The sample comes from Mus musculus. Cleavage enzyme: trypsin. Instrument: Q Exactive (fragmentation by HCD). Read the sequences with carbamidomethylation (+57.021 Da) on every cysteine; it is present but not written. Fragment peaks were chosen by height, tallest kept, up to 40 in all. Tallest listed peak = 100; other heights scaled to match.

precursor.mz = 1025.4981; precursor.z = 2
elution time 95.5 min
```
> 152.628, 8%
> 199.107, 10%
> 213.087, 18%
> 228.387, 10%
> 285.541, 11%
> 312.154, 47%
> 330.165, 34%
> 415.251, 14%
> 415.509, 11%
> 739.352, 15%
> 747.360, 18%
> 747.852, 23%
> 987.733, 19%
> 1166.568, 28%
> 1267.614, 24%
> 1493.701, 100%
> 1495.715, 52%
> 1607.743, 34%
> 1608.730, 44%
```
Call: ETVINPETGEQIQSWYR (0.90)
Modifications: none | Chemical formula: C90H136N24O31 | Bond coverage: 6 of 16 | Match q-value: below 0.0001 | Protein match: Dipeptidyl peptidase 3 (Dpp3, Q99KK7) | Residues: 474-490 | Organism: Mus musculus | Observed mass: 2048.982 Da
Fragment annotation: 213.087 = b2-H2O, 312.154 = b3-H2O, 330.165 = b3, 739.352 = y5, 747.360 = y12^2, 1166.568 = y9, 1267.614 = y10, 1493.701 = y12, 1607.743 = y13